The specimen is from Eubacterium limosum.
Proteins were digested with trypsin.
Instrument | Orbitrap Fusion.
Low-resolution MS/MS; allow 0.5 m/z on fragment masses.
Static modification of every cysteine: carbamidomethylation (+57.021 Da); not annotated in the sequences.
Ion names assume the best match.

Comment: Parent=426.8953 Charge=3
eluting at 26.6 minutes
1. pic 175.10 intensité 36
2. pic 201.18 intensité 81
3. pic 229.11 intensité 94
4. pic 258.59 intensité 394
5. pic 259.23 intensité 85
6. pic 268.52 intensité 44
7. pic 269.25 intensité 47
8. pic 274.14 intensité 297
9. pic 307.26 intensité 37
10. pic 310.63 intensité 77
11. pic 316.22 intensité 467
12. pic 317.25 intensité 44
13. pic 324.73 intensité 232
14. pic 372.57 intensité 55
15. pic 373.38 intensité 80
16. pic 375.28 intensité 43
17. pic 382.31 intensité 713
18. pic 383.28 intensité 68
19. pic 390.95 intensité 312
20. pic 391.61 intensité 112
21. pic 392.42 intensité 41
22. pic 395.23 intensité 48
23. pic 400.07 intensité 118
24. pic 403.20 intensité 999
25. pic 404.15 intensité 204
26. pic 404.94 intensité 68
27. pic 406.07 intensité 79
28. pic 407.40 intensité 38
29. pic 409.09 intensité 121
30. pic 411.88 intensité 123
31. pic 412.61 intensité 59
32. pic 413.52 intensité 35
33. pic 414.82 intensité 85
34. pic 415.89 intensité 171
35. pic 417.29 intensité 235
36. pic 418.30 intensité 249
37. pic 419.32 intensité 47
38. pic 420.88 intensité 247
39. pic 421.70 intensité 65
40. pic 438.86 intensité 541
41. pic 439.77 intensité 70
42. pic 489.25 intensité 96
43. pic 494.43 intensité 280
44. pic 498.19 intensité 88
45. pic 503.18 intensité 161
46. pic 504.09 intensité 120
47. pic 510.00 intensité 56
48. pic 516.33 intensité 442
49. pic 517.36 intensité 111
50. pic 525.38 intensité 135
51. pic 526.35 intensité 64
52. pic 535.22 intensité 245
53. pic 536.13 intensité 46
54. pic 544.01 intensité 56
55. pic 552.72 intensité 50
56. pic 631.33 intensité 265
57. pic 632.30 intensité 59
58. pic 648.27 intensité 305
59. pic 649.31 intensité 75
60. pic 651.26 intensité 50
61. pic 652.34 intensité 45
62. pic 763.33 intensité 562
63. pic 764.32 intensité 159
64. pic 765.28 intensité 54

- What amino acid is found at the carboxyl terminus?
  Arginine, i.e. R.

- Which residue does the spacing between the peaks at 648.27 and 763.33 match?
  That is a gap of 115.06, so it matches aspartate (D) (residue mass 115.03).

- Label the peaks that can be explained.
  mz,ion
175.10,y1 +R
274.14,y2 +V
403.20,y3 +E
516.33,y4 +I
258.59,y4²⁺
631.33,y5 +D
316.22,y5²⁺
535.22,b4
648.27,b5 +L
324.73,b5²⁺
763.33,b6 +D
382.31,b6²⁺
438.86,b7²⁺ +I
552.72,b9²⁺ +EV
494.43,b8-H2O²⁺
229.11,a2
420.88,precursor-H2O³⁺
404.15,y3 isotope
517.36,y4 isotope
536.13,b4 isotope
632.30,y5 isotope
649.31,b5 isotope
764.32,b6 isotope

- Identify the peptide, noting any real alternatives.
  KQYDLDIEVR [99%]

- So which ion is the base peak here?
  The annotation at m/z 403.20 is y3, which stands for the last 3 residues (EVR), charge 1+.